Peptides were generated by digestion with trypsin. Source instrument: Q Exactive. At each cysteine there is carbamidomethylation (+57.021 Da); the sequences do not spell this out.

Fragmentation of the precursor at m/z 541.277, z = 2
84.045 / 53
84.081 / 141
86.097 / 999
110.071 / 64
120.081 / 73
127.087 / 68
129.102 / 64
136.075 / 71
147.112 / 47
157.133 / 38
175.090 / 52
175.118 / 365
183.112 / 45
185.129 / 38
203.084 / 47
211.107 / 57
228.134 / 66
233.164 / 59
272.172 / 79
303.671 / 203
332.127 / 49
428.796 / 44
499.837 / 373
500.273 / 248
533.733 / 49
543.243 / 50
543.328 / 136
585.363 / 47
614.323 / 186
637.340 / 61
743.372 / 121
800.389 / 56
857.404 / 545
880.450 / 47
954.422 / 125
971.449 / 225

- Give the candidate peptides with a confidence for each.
  AMEIVHEPR
Posterior probability: 0.95

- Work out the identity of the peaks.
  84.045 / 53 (imm. E-H2O)
84.081 / 141 (n/a)
86.097 / 999 (imm. L/I)
110.071 / 64 (imm. H)
120.081 / 73 (n/a)
127.087 / 68 (n/a)
129.102 / 64 (n/a)
136.075 / 71 (n/a)
147.112 / 47 (n/a)
157.133 / 38 (n/a)
175.090 / 52 (a2)
175.118 / 365 (y1)
183.112 / 45 (n/a)
185.129 / 38 (n/a)
203.084 / 47 (b2)
211.107 / 57 (n/a)
228.134 / 66 (n/a)
233.164 / 59 (n/a)
272.172 / 79 (y2)
303.671 / 203 (n/a)
332.127 / 49 (b3)
428.796 / 44 (n/a)
499.837 / 373 (n/a)
500.273 / 248 (n/a)
533.733 / 49 (n/a)
543.243 / 50 (n/a)
543.328 / 136 (n/a)
585.363 / 47 (n/a)
614.323 / 186 (n/a)
637.340 / 61 (y5)
743.372 / 121 (n/a)
800.389 / 56 (n/a)
857.404 / 545 (n/a)
880.450 / 47 (n/a)
954.422 / 125 (n/a)
971.449 / 225 (n/a)

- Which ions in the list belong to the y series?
  y1, y2 and y5.

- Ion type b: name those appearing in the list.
  b2 and b3.